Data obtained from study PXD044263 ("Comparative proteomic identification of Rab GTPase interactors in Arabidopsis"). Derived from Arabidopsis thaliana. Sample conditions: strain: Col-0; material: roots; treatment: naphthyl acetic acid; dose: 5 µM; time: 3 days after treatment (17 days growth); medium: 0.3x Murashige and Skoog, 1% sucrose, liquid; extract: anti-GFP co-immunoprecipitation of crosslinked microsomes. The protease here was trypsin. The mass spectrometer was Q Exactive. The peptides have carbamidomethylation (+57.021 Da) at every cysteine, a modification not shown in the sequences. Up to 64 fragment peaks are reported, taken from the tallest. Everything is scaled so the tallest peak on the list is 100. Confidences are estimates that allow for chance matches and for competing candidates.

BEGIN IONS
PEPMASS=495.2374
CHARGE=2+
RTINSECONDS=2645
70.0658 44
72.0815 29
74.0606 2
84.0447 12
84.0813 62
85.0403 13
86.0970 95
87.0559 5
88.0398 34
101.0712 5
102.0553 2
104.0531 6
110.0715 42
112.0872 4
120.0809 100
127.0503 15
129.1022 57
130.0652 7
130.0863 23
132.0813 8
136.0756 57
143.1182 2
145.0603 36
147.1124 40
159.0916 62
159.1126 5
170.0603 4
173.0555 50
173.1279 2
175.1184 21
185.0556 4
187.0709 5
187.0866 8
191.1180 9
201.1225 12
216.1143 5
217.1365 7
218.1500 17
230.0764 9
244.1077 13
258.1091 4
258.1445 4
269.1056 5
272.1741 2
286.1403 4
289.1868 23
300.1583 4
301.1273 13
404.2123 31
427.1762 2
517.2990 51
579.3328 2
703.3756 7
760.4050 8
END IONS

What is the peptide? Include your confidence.
DGGGWIDAAK
Estimated probability: 99%

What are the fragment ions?
147.1124 (y1); 218.1500 (y2); 289.1868 (y3); 404.2123 (y4); 517.2990 (y5); 703.3756 (y6); 760.4050 (y7); 173.0555 (b2); 230.0764 (b3); 129.1022 (y1-H2O); 130.0863 (y1-NH3); 201.1225 (y2-NH3); 88.0398 (a1); 145.0603 (a2); 187.0709 (internal DA); 216.1143 (internal GW-CO); 244.1077 (internal GW); 258.1091 (internal DAA); 301.1273 (internal GGW); 84.0813 (imm. K-NH3); 86.0970 (imm. L/I); 159.0916 (imm. W)